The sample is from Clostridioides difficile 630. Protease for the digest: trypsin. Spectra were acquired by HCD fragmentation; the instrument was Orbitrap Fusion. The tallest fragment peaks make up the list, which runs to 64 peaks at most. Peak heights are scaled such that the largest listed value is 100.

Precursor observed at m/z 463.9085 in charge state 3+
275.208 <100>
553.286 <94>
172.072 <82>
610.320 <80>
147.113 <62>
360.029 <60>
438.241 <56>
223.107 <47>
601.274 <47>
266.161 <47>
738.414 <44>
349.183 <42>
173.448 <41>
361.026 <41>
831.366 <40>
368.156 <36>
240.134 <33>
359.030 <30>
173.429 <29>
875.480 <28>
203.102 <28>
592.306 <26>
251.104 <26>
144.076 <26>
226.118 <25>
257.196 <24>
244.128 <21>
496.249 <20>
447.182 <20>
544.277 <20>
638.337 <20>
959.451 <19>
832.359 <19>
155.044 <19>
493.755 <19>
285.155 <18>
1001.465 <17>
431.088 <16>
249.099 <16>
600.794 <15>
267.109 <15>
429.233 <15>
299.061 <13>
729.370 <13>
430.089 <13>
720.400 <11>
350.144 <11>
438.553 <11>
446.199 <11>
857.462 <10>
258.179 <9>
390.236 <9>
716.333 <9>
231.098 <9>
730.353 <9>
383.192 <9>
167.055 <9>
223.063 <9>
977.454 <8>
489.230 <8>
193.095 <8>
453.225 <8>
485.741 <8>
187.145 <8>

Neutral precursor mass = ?
M = (m/z − 1.00728) × 3 = 1388.704 Da.

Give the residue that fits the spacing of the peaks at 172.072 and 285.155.
Difference 113.083, in line with leucine or isoleucine (L/I) (residue mass 113.084).

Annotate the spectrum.
144.076 a2, 147.113 y1, 155.044 b2-NH3, 172.072 b2, 203.102 int TE-CO, 231.098 int TE, 244.128 int DK, 249.099 int EH-H2O, 257.196 y2-H2O, 258.179 y2-NH3, 266.161 int HK, 267.109 int EH, 275.208 y2, 285.155 b3, 350.144 int TEH-H2O, 368.156 int TEH, 390.236 y3, 429.233 y7-H2O 2+, 438.241 y7 2+, 493.755 y8-H2O 2+, 496.249 int TEHK, 544.277 y9-H2O 2+, 553.286 y9 2+, 592.306 y5-H2O, 610.320 y5, 638.337 y11 2+, 720.400 y6-H2O, 738.414 y6, 857.462 y7-H2O, 875.480 y7

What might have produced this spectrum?
NGITEHKGYDKK
Estimated confidence: confident

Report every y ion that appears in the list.
y1, y2, y3, y5, y6, y7, y9 and y11.

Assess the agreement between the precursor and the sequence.
The m/z calculates to 463.9089, so the error is -0.8 ppm.